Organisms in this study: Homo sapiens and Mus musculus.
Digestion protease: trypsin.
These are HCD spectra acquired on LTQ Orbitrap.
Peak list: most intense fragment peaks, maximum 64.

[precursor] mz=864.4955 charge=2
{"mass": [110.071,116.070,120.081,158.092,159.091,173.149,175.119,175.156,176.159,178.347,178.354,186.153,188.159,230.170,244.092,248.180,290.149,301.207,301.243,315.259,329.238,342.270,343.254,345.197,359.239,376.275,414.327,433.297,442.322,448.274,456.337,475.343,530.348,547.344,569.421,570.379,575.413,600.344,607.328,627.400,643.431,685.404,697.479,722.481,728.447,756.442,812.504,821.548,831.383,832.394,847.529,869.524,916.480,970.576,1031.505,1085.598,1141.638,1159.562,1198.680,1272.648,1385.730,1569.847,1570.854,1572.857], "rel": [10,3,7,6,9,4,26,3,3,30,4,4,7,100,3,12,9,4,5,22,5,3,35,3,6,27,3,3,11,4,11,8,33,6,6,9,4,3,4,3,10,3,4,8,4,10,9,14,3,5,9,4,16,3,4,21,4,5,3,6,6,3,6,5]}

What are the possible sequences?
(+229.16)-LLLQDSQNVEALR
Probability correct: 99%

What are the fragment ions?
y(1) +R (175.12) | y(3) +AL (359.24) | y(8) (916.48) | y(9) +D (1031.51) | y(10) +Q (1159.56) | y(11) +L (1272.65) | y(12) +L (1385.73) | b(1) +(+229.16)-L (343.25) | b(2) +L (456.34) | b(3) +L (569.42) | b(4) +Q (697.48) | b(5) +D (812.50) | b(8) +SQN (1141.64) | y(1)-17 (158.09) | a(1) (315.26) | cleaved tag (230.17)

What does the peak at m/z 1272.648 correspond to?
m/z 1272.648 is identified as y(11), representing the last 11 residues (LQDSQNVEALR), charge 1+.

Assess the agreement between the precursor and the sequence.
By calculation the m/z is 864.4963, which means an error of -0.9 ppm.

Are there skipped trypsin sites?
No missed sites.